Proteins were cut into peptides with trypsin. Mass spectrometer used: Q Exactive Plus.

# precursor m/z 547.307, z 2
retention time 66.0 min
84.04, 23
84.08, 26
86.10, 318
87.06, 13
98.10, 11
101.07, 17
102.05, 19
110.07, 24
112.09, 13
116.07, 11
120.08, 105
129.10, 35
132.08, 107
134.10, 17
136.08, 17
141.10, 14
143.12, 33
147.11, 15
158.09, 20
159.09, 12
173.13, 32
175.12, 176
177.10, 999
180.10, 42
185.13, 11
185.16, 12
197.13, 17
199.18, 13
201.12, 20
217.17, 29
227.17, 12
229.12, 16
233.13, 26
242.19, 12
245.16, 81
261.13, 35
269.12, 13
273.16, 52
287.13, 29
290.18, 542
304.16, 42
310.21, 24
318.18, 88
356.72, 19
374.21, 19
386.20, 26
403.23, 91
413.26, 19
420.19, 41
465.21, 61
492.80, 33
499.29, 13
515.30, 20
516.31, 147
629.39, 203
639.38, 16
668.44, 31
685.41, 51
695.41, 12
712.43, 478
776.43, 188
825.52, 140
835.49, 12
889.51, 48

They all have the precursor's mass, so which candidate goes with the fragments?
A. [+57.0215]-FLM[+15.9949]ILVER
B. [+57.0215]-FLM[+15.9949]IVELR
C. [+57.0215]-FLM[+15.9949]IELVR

A. A count of matched b and y ions gives 9 for A, 7 for B and 7 for C.

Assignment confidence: 90%
Matched peaks: a1 at 177.10, a2 at 290.18, y6-CH4SO at 712.43, immonium L/I at 86.10, y5 at 629.39, y6 at 776.43, y1 at 175.12, y4 at 516.31, y7-CH4SO at 825.52, immonium F at 120.08, y3 at 403.23, b2 at 318.18, b3 at 465.21, y7 at 889.51, y2 at 304.16, internal LM[+15.9949] at 261.13, y2-NH3 at 287.13, internal LM[+15.9949]-CO at 233.13, y3-NH3 at 386.20, immonium E-H2O at 84.04, internal VE-CO at 201.12, y1-NH3 at 158.09, prec-CH4SO++ at 515.30, internal LM[+15.9949]I at 374.21, immonium E at 102.05, internal VE at 229.12, internal IL-CO at 199.18, immonium R-NH3 at 112.09, y4-NH3 at 499.29, internal IL at 227.17